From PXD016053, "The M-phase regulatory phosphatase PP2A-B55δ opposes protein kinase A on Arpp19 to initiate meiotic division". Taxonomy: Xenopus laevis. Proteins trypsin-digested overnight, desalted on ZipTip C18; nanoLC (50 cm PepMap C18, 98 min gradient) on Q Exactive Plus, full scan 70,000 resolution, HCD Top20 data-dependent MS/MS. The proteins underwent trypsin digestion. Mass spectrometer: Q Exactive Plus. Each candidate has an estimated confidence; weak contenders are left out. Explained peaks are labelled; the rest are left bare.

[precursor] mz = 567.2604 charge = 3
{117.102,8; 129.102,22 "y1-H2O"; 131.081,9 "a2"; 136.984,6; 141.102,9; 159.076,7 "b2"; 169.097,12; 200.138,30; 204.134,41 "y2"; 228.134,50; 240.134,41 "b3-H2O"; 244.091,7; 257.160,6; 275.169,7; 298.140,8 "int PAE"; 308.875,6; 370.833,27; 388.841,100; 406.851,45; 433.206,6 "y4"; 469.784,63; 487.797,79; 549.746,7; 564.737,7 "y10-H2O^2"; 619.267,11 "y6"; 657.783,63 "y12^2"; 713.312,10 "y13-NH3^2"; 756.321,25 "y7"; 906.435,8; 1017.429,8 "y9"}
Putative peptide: GTVQPAENFHADNDGK (90%)
Precursor mass error: -0.2 ppm
Share of listed intensity explained: 36%
Cleavages seen: 7 of 15
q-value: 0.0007